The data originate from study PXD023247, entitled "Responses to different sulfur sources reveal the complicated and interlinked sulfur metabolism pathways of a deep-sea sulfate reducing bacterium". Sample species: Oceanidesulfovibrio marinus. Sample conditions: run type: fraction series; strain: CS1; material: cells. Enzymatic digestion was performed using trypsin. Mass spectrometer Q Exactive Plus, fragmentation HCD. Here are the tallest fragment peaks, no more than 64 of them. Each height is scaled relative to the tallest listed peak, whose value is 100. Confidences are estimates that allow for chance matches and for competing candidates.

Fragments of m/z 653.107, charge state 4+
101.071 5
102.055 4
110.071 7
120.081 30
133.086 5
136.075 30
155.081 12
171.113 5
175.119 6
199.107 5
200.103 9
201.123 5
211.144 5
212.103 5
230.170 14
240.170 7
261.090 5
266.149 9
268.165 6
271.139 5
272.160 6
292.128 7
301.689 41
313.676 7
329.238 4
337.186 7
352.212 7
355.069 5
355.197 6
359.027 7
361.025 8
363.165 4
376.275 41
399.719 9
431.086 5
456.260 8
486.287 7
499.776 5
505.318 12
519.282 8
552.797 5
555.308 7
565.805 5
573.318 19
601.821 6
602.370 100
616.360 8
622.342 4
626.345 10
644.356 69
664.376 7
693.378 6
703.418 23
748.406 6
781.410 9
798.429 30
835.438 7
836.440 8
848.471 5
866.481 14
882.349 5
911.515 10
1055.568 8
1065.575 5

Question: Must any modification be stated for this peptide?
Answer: Yes, namely a TMT 6/10/11-plex tag on the N-terminus and a TMT 6/10/11-plex tag on K22.

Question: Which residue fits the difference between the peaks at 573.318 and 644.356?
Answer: Subtraction gives 71.038, which matches the residue mass of alanine (A) (71.037).

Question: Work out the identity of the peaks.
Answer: {"y1": 376.275, "y2": 505.318, "y3": 602.370, "y3(2+)": 301.689, "y4": 703.418, "y4(2+)": 352.212, "y5": 866.481, "y7": 1065.575, "b3": 486.287, "b4": 573.318, "b5": 644.356, "b7": 798.429, "b8": 911.515, "b10": 1055.568, "y5-H2O": 848.471, "b4-H2O": 555.308, "b5-H2O": 626.345, "b7-NH3": 781.410, "a5": 616.360, "int(PG)": 155.081, "int(GL)": 171.113, "int(TP)": 199.107, "int(AQ)": 200.103, "int(LS)": 201.123, "int(PGL)": 268.165, "int(AAQ)": 271.139, "int(ASL)": 272.160, "int(QY)": 292.128, "int(PGLS)": 355.197, "int(AQY)": 363.165, "imm Q": 101.071, "imm E": 102.055, "imm F": 120.081, "imm Y": 136.075, "whole tag": 230.170}

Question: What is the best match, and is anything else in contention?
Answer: (tmt)-QGASAPGLSGFASLAAQYTPEK(tmt)
Assignment confidence: almost certain, 99%

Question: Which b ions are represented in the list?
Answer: b3, b4, b5, b7, b8 and b10.

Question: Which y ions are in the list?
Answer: y1, y2, y3, y4, y5 and y7.

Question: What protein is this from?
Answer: Molybdopterin oxidoreductase (DQK91_01690, A0A6P1ZMU5), residues 278 to 299 (shared; other genes: 1).